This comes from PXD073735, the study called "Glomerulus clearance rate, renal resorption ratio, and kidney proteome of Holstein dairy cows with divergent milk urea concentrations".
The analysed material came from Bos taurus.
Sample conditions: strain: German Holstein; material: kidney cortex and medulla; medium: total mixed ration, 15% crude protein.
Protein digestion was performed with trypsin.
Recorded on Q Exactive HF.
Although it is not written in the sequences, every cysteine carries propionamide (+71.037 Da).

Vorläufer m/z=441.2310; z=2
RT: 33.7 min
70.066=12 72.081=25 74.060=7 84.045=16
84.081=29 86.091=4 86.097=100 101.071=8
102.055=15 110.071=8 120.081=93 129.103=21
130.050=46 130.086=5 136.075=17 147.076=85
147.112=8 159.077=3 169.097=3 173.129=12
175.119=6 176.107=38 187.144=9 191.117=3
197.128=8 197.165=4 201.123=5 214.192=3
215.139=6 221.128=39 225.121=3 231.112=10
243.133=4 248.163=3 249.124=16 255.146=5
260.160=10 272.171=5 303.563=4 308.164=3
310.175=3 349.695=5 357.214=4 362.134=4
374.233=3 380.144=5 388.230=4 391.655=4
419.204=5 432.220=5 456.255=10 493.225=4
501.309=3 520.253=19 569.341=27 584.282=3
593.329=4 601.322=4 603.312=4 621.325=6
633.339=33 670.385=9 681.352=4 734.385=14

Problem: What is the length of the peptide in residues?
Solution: The peptide is 7 residues long.

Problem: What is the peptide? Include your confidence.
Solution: FTLTM[Oxidation]PR
Posterior probability: 99%

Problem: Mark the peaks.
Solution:
| m/z | ion |
|---|---|
| 175.119 | y1 |
| 272.171 | y2 |
| 419.204 | y3 |
| 520.253 | y4 |
| 633.339 | y5 |
| 734.385 | y6 |
| 249.124 | b2 |
| 255.146 | y2-NH3 |
| 456.255 | y4-CH4SO |
| 569.341 | y5-CH4SO |
| 308.164 | y5-H2O(2+) |
| 670.385 | y6-CH4SO |
| 231.112 | b2-H2O |
| 221.128 | a2 |
| 187.144 | int(TL-CO) |
| 197.128 | int(TL-H2O) |
| 215.139 | int(TL) |
| 70.066 | imm(P) |
| 74.060 | imm(T) |
| 86.097 | imm(L/I) |
| 120.081 | imm(F) |

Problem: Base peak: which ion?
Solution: m/z 86.097 is imm(L/I): the immonium ion of leucine or isoleucine.

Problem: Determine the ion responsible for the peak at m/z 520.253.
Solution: m/z 520.253 represents y4, namely the last 4 residues (TMPR), charge 1+.